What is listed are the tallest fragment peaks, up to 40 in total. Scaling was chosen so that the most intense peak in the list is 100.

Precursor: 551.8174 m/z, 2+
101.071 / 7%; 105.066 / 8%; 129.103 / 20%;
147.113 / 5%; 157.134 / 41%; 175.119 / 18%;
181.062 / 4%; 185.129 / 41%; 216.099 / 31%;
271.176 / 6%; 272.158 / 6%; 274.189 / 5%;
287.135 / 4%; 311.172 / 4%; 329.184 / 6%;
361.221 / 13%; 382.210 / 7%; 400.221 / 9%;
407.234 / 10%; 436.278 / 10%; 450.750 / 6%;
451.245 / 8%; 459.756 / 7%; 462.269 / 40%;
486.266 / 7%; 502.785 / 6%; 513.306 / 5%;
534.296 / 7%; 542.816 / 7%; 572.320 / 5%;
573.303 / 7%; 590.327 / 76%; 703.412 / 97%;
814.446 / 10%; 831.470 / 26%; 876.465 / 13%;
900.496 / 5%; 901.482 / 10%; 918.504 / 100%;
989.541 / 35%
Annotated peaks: y1 +R 175.119; y2 +V 274.189; y3 +S 361.221; y4 +T 462.269; y5 +Q 590.327; y6 +L 703.412; y7 +Q 831.470; y8 +S 918.504; y8++ 459.756; y9 +A 989.541; b2 +LA 185.129; b4 +SQ 400.221; b5 +L 513.306; y5-H2O 572.320; y5-NH3 573.303; y7-NH3 814.446; y7-H2O++ 407.234; y8-H2O 900.496; y8-NH3 901.482; y8-H2O++ 450.750; y8-NH3++ 451.245; y9-H2O++ 486.266; b4-H2O 382.210; a2 157.134; p-H2O++ 542.816; int SQ 216.099; int ASQ 287.135; int SQL-H2O 311.172; int SQL 329.184; imm. Q 101.071
Matches:
1. LASQLQTSVR (99%)
Modified residues: none
Elemental formula: C46H83N15O16
Calculated monoisotopic mass: 1101.6142 Da
Share of listed intensity explained: 89%
Cleavages seen: 9 of 9
Precursor neutral mass: 1101.620 Da
Stretches of unproven order: none

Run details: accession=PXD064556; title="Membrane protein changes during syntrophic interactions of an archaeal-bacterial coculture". The study's record names Nitratidesulfovibrio vulgaris str. Hildenborough and Methanococcus maripaludis S2. The sample was digested using trypsin. Fragmentation: HCD; instrument: Orbitrap Exploris 480.